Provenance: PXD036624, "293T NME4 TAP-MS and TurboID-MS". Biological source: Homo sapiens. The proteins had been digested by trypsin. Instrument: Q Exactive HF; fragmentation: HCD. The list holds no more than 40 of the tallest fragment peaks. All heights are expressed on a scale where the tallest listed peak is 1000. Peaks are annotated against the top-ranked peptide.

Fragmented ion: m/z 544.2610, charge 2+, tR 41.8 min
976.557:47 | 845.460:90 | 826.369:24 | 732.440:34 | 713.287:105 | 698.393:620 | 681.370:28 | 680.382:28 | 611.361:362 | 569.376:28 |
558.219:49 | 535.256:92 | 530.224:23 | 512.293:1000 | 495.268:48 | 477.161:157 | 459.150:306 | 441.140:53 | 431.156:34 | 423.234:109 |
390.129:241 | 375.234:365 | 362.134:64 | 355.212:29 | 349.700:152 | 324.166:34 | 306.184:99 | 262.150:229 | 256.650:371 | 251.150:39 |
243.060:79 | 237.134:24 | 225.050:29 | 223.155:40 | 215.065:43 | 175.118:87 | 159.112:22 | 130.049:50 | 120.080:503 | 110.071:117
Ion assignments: 175.12 -> y1, 262.15 -> y2, 375.23 -> y3, 512.29 -> y4, 256.65 -> y4++, 611.36 -> y5, 306.18 -> y5++, 477.16 -> b4, 713.29 -> b6, 826.37 -> b7, 495.27 -> y4-NH3, 459.15 -> b4-H2O, 558.22 -> b5-H2O, 535.26 -> p-H2O++, 223.16 -> internal-HL-CO, 237.13 -> internal-VH, 251.15 -> internal-HL, 110.07 -> imm(H)
Top hit: ESMEVHLSR
Match confidence: more likely than not, 75%
Other possibilities: something else [less likely, 25%]
Precursor neutral mass: 1086.507 Da